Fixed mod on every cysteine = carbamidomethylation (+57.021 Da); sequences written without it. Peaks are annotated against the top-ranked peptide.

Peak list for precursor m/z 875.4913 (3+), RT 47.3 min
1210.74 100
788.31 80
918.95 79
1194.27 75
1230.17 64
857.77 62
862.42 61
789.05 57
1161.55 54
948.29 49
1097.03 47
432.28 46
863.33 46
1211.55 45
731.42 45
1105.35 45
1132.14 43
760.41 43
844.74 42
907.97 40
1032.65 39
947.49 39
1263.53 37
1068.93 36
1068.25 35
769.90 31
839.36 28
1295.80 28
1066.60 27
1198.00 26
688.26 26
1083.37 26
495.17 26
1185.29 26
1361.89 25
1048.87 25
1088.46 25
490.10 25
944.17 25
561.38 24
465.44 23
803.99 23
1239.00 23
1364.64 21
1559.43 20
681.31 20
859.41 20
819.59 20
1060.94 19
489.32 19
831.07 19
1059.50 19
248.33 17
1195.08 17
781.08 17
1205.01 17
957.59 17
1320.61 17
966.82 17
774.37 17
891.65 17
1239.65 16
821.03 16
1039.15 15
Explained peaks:
- 432.28: y4
- 561.38: y5
- 731.42: y7
- 788.31: y8
- 1105.35: y11
- 681.31: y13^2
- 760.41: b14^2
- 789.05: b15^2
- 862.42: b16^2
- 918.95: b17^2
- 947.49: b18^2
- 1032.65: b20^2
- 1097.03: b21^2
- 1161.55: b22^2
- 1239.65: b24^2
- 1263.53: b12 or y24^2
Candidate sequences:
* VIAEKIDPVQAVQQGFIGGIEEVGK (fairly confident, 90%)
Mods: none
Monoisotopic mass: 2623.4221 Da
Precursor mass error: +11.4 ppm
Matched intensity: 34%
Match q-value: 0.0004
Protein's organism: Acetobacterium wieringae
Precursor neutral mass: 2623.452 Da
Residues whose order the peaks leave open: V1-V12, G19-I20, V23-G24

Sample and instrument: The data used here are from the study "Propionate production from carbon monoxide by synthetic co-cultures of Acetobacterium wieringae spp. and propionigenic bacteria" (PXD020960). The study covers Acetobacterium wieringae and Anaerotignum neopropionicum DSM 3847. The sample: strain: Acetobacterium wieringae strain JM + Anaerotignum neopropionicum DSM 3847; material: cell pellet; treatment: carbon monoxide with 20 mM acetate; medium: basal medium with 1 mM formate, 0.1 g/L yeast extract, 20 mM acetate, CO/N2/CO2 (50:30:20) headspace; time: day 15; extract: SDS lysate, in-gel trypsin digest; fraction: gel slice 2. Enzyme: trypsin. Instrument: LTQ Orbitrap (fragmentation by CID). The fragment scans are low resolution (about ±0.5 m/z).